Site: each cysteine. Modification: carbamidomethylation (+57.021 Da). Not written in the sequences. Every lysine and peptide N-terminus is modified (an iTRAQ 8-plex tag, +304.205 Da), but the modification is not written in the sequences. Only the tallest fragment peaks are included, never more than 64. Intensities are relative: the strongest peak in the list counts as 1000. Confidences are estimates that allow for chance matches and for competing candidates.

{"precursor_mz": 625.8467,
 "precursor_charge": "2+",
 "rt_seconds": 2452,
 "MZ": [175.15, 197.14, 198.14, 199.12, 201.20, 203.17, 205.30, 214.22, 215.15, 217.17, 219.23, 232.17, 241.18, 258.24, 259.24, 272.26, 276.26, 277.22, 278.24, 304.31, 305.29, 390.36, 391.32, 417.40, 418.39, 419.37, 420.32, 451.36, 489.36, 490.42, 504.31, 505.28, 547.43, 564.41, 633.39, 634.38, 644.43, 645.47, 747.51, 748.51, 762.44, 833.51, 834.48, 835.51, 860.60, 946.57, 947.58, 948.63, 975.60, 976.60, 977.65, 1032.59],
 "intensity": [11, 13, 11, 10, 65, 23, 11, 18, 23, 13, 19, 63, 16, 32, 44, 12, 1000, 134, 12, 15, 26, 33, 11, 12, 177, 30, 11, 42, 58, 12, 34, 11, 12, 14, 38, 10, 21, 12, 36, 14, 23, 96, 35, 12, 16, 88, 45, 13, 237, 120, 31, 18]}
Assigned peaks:
y2	276.26
y4	504.31
y5	633.39
y6	762.44
y7	833.51
b1	418.39
b2	489.36
b4	747.51
b5	860.60
b6	975.60
y2-H2O	258.24
y2-NH3	259.24
a1	390.36
b1 13C	419.37
b2 13C	490.42
y4 13C	505.28
y5 13C	634.38
b4 13C	748.51
y7 13C	834.48
b6 13C	976.60
Leading candidate: LAEELDTR, probability 99%
Molecular formula: C46[13C]7H91N14[15N]O19; Calculated monoisotopic mass: 1249.6821 Da; Mass error: -2.6 ppm; Backbone bonds with an ion: 6 of 7; Residues whose order the peaks leave open: T7-R8

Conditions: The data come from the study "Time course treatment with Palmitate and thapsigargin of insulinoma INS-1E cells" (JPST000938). The biological source of the sample is Rattus rattus. Sample conditions: material: INS-1E insulinoma cells; strain: INS-1E. The peptides come from proteins digested with trypsin. Which instrument and fragmentation? LTQ Orbitrap Velos and CID. Fragments were measured at unit resolution, so match them within 0.5 m/z.